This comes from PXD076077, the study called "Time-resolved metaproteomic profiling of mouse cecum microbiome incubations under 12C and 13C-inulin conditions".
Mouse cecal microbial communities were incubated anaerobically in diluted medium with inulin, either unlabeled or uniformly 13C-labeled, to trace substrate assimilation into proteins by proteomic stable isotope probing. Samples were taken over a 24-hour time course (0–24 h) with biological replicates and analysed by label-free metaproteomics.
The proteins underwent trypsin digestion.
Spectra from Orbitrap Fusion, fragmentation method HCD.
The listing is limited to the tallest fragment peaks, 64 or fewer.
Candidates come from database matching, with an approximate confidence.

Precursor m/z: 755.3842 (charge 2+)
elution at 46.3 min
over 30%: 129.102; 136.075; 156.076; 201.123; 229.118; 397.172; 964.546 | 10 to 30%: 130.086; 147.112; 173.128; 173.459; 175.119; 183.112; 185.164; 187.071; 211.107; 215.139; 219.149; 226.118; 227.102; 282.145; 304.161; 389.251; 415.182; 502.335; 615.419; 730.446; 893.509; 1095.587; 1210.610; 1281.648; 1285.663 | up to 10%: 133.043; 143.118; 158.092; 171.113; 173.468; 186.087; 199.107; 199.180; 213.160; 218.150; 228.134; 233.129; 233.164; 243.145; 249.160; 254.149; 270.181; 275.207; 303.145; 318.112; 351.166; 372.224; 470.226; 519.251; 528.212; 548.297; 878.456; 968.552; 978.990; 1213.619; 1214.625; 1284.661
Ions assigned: y1 at 147.112 | y2 at 275.207 | y3 at 389.251 | y4 at 502.335 | y5 at 615.419 | y6 at 730.446 | y7 at 893.509 | y8 at 964.546 | y9 at 1095.587 | y9^2 at 548.297 | y10 at 1210.610 | y11 at 1281.648 | b2 at 229.118 | b4 at 415.182 | y1-18 at 129.102 | y1-17 at 130.086 | y3-17 at 372.224 | b2-18 at 211.107 | b3-18 at 282.145 | b4-18 at 397.172 | b5-18 at 528.212 | a2 at 201.123 | int. VA-28 at 143.118 | int. VA at 171.113 | int. AD at 187.071 | int. IN at 228.134 | int. NK at 243.145 | int. ADM at 318.112 | imm. Y at 136.075
Suggested sequence: EVADMAYDIINKK 99%
Chemical formula: C66H108N16O22S
Calculated monoisotopic mass: 1508.7545 Da
Error: -0.4 ppm
Explained intensity: 59%
Bonds covered: 11 of 12